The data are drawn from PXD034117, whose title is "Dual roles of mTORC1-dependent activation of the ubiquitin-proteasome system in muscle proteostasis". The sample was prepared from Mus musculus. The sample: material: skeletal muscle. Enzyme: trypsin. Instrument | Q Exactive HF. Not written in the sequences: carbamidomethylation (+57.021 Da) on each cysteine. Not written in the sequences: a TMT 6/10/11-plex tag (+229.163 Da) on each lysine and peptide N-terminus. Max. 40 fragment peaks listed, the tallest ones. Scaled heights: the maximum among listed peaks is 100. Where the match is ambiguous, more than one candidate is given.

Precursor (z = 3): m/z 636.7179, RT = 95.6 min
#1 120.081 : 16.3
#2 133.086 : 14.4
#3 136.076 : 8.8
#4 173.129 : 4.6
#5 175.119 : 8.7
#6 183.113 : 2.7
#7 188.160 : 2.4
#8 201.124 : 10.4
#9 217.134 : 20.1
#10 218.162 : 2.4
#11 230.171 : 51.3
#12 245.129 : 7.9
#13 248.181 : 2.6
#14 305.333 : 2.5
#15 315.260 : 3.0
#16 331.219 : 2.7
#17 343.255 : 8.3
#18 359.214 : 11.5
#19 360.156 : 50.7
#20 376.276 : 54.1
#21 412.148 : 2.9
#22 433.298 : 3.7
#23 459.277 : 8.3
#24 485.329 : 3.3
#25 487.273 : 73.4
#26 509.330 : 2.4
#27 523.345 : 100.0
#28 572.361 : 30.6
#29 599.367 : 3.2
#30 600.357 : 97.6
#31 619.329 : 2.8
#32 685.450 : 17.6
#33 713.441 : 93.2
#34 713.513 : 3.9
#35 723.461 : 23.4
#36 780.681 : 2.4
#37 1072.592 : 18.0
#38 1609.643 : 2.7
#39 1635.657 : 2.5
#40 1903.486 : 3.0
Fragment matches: y1 +K = 376.276 | y2 +F = 523.345 | y4 +SI = 723.461 | b1 +E = 359.214 | b2 +Q = 487.273 | b3 +L = 600.357 | b4 +L = 713.441 | b7 +PFD = 1072.592 | a1 = 331.219 | a2 = 459.277 | a3 = 572.361 | a4 = 685.450 | int. LS-28 = 173.129 | int. LS-18 = 183.113 | int. LS = 201.124 | int. PF-28 = 217.134 | int. PF = 245.129 | int. PFD = 360.156 | F immonium = 120.081 | tag ion = 230.171
Peptide call: EQLLPFDLSIFK
Estimated confidence: 0.99
Mods: only the fixed ones | Molecular formula: C86[13C]8H148N16[15N]2O23 | Intensity explained: 89% | Backbone bonds with an ion: 8 of 11 | Protein: Nischarin (Nisch, Q80TM9) | Organism: Mus musculus | Neutral mass: 1907.132 Da